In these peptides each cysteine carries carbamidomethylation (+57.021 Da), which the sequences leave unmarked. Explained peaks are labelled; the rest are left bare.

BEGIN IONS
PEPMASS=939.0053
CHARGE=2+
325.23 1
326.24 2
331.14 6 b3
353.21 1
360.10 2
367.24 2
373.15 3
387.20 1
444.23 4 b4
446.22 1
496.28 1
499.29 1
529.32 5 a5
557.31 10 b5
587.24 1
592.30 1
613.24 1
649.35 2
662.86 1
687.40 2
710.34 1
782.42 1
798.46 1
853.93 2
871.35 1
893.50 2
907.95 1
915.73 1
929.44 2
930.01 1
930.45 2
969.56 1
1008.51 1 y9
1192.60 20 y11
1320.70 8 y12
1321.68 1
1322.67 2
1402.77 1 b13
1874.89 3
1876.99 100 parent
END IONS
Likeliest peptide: VACLIKPSVSISFNGER - probable, 90%
PTMs: only the fixed ones
Formula: C82H137N23O25S
Calculated mass: 1875.9877 Da
Precursor error: +4.5 ppm
Share of listed intensity explained: 77%
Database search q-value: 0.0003
Stretches of unproven order: V1-C3, P7-S8, V9-F13, N14-R17

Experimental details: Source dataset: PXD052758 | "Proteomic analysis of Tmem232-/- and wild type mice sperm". Sample origin: Mus musculus. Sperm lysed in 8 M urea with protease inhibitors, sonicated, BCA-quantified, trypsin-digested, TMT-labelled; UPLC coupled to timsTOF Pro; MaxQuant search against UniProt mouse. The protease used was trypsin. These spectra were measured on timsTOF Pro. Peaks come from MaxQuant's processed lists, in which most multiply charged fragments are given as 1+.